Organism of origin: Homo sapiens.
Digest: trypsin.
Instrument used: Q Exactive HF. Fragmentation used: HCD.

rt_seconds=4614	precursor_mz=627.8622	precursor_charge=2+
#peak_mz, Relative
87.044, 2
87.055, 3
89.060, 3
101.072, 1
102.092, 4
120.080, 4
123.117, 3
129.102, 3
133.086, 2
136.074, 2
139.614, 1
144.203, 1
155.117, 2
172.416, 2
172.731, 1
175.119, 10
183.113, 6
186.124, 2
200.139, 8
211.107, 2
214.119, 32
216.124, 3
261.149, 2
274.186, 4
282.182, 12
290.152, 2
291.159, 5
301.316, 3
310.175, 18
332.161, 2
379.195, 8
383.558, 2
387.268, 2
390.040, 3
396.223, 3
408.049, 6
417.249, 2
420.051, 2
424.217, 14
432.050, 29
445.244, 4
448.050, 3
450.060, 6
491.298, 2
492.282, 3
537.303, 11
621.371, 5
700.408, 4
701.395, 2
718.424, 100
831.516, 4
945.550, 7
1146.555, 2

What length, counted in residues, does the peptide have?
A total of 11 residues.

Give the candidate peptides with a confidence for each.
[Gln->pyro-Glu]-QVVNIPSFIVR 99%

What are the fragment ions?
N immonium (87.055) | Q immonium (101.072) | F immonium (120.080) | y1 (175.119) | a2 (183.113) | internal-VN-CO (186.124) | b2 (211.107) | internal-VN (214.119) | y2 (274.186) | a3 (282.182) | b3 (310.175) | internal-PSF (332.161) | y3 (387.268) | a4 (396.223) | b4 (424.217) | internal-IPSF (445.244) | b5 (537.303) | y5 (621.371) | y6-H2O (700.408) | y6-NH3 (701.395) | y6 (718.424) | y7 (831.516) | y8 (945.550)

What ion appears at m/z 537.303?
Identity of m/z 537.303: b5 - the first 5 residues (QVVNI), charge 1+.

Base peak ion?
Peak m/z 718.424 -> y6: the last 6 residues (PSFIVR), charge 1+.

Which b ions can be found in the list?
b2, b3, b4 and b5.

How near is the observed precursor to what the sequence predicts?
The deviation from the calculated m/z of 627.8639 is -2.7 ppm.